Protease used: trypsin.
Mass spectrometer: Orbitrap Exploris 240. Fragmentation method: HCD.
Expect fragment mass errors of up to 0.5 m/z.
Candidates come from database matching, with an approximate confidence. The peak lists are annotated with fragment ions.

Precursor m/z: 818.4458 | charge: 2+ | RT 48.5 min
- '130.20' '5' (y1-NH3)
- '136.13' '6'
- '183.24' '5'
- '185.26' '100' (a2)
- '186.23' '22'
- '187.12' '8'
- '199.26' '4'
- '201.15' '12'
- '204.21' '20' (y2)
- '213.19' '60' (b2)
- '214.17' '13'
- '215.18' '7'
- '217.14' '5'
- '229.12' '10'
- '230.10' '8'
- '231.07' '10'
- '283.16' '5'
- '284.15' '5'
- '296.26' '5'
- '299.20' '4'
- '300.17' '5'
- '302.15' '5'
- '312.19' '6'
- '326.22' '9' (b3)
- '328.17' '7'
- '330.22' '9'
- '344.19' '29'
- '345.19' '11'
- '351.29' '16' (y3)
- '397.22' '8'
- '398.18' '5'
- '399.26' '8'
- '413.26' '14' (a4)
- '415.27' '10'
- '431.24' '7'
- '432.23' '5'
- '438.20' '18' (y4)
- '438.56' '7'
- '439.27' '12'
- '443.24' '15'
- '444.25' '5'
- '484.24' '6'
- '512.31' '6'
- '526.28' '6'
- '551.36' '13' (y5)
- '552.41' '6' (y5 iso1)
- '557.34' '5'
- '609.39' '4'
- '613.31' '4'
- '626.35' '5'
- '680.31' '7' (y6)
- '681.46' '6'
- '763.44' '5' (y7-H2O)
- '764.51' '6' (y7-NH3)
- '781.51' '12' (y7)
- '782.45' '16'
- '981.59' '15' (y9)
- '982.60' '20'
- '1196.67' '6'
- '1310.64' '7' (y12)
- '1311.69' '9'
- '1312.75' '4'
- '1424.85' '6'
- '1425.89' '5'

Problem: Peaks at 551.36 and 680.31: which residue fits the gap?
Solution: Delta = 128.95; match: glutamate (E) (residue mass 129.04).

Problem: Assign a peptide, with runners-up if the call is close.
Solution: IVLDDVSITELSFGK
Conf.: confident, 99%

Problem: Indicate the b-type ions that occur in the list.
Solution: b2 and b3.

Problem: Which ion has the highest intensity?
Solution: The signal at m/z 185.26 is annotated a2: the first 2 residues (IV), charge 1+, minus CO.

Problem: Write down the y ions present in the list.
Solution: y2, y3, y4, y5, y6, y7, y9 and y12.